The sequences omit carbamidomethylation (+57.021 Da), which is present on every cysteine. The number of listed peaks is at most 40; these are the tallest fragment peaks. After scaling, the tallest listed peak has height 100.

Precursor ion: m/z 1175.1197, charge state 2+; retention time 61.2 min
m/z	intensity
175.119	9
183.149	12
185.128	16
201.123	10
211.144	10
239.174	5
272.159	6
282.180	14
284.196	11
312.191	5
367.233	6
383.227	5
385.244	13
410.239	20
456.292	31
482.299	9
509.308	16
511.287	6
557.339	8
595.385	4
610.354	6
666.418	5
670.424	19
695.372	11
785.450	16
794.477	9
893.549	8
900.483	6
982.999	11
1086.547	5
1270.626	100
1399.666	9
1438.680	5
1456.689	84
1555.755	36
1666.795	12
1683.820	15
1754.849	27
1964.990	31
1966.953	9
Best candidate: IAVTPIAQVGEPSGEDDLTPLAR - 99%
Mass error: +1.1 ppm | Backbone bonds with an ion: 17 of 22 | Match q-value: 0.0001 | Observed mass: 2348.225 Da | Residues the ladder does not order: I1-A2, P12-S13, G14-E15, P20-A22
Peaks accounted for: y1 175.119; y4 456.292; y5 557.339; y6 670.424; y7 785.450; y8 900.483; y10 1086.547; y12 1270.626; y13 1399.666; y14 1456.689; y15 1555.755; y16 1683.820; y17 1754.849; y19 1964.990; y19^2+ 982.999; b2 185.128; b3 284.196; b4 385.244; b5 482.299; b6 595.385; b7 666.418; b8 794.477; b9 893.549; y14-18 1438.680; y16-17 1666.795; b4-18 367.233; internal PI-28 183.149; internal VT 201.123; internal PI 211.144; internal AVT 272.159; internal PIA 282.180; internal TPI 312.191; internal TPIA 383.227; internal PIAQ 410.239; internal PIAQV 509.308

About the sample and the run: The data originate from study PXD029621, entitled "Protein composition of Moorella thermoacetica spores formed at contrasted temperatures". Sample origin: Moorella thermoacetica ATCC 39073. The peptides come from proteins digested with trypsin. Acquired on Exactive Plus with HCD.